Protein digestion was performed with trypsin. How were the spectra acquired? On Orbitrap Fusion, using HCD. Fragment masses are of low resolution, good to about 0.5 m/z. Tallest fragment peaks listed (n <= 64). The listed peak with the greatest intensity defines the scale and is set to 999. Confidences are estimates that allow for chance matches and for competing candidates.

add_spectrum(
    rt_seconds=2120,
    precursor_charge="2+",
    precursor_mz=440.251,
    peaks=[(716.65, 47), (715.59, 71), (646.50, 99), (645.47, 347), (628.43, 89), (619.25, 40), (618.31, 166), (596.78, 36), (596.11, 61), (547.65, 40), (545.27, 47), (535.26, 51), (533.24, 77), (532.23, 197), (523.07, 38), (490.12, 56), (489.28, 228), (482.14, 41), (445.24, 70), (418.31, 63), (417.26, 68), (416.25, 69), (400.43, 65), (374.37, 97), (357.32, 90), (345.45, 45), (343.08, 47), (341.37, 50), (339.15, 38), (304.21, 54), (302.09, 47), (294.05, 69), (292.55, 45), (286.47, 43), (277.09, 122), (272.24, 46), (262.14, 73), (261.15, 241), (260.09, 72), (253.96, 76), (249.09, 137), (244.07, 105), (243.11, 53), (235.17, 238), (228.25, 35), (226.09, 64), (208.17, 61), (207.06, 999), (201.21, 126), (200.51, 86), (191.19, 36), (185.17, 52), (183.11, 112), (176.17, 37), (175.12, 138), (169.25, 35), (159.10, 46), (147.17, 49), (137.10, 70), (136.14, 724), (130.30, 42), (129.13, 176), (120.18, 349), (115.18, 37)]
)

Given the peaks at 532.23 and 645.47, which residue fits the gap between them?
The gap equals 113.24 and corresponds to leucine or isoleucine (L/I), which has a residue mass of 113.08.

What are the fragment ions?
{"147.17": "y1", "261.15": "y2", "374.37": "y3", "445.24": "y4", "532.23": "y5", "645.47": "y6", "235.17": "b2", "129.13": "y1-H2O", "244.07": "y2-NH3", "357.32": "y3-NH3", "628.43": "y6-NH3", "207.06": "a2", "136.14": "imm. Y", "533.24": "y5+i", "646.50": "y6+i"}

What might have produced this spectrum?
* AYLSALNK 0.99

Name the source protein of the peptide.
2-isopropylmalate synthase (leuA, A0A2N9AQT8), residues 497 to 504.